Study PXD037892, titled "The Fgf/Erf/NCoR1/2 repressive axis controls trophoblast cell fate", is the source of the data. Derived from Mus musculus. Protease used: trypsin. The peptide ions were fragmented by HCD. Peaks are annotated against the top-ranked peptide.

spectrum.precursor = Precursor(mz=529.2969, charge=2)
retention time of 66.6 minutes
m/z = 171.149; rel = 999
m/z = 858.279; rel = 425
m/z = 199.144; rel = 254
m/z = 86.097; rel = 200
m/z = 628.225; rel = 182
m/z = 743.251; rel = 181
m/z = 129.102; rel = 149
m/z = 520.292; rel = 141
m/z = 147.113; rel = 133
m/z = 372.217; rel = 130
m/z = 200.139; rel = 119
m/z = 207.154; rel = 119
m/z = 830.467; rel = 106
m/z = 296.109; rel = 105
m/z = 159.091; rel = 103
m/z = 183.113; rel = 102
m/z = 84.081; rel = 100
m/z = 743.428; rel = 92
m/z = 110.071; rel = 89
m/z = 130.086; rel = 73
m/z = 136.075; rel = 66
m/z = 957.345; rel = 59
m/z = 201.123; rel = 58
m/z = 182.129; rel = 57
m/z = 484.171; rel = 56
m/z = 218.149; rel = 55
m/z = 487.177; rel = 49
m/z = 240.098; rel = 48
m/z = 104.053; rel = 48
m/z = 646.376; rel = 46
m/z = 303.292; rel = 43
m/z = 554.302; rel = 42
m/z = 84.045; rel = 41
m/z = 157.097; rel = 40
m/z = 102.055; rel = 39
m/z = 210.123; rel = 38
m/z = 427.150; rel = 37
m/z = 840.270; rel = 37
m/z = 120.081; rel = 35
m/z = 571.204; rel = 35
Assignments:
  84.045 imm E-H2O
  84.081 imm K-NH3
  86.097 imm L/I
  102.055 imm E
  129.102 y(1)-H2O
  130.086 y(1)-NH3
  147.113 y(1)
  200.139 a(2)
  201.123 y(2)-NH3
  210.123 b(2)-H2O
  218.149 y(2)
  372.217 y(7)++
  520.292 precursor-H2O++
  646.376 y(6)
  743.428 y(7)
  830.467 y(8)
Candidate: QVSPSELVAK
Confidence: almost certain, 99%
Mods: none
Chemical formula: C46H80N12O16
Monoisotopic mass: 1056.5815 Da
Error: -2.2 ppm
Share of listed intensity explained: 32%
Source protein: BEN domain-containing protein 3 (Bend3, Q6PAL0)
Protein's organism: Mus musculus
Precursor neutral mass: 1056.579 Da